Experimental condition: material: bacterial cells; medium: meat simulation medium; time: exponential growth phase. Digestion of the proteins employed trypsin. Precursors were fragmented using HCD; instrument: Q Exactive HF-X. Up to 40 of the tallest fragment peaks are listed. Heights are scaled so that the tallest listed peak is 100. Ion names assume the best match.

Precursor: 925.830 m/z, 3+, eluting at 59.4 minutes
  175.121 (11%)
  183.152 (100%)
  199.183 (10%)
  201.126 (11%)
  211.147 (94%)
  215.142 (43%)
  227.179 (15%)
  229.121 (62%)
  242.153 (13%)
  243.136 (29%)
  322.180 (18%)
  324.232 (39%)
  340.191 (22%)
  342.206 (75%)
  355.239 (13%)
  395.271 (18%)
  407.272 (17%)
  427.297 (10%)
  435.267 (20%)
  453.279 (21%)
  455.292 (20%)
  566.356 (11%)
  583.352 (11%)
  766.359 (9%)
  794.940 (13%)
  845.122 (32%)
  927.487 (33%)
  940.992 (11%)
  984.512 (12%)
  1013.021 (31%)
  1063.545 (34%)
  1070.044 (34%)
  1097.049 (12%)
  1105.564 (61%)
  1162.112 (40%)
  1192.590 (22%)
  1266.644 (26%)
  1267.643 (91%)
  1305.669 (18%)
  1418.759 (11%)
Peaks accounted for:
175.121: y1 +R
1063.545: y9
1192.590: y10 +E
1305.669: y11 +L
1418.759: y12 +L
794.940: y14++ +GL
940.992: y16++ +YE
984.512: y17++ +S
1013.021: y18++ +G
1070.044: y19++ +N
1105.564: y20++ +A
1162.112: y21++ +I
845.122: y23+++ +PI
243.136: b2 +EL
340.191: b3 +P
453.279: b4 +I
566.356: b5 +I
1097.049: y20-NH3++
322.180: b3-H2O
435.267: b4-H2O
215.142: a2
183.152: int(LP-CO)
199.183: int(II-CO)
211.147: int(LP)
227.179: int(II)
324.232: int(LPI)
395.271: int(PIIA)
Possible peptides: {"ELPIIANGSYEGLLLEHPSVYAYAR": 0.99}
Share of listed intensity explained: 67% | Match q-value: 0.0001 | From protein: Alpha,alpha-phosphotrehalase (treC, A0AAW9K4P6) | Protein positions: 467-491 | Organism: Carnobacterium maltaromaticum | Measured neutral mass: 2774.468 Da
Probably co-isolated: VELLQPYQINMEMIK (2+, m/z 925.00): b2 229.121, b3 342.206, b4 455.292, b5 583.352, y10 1266.644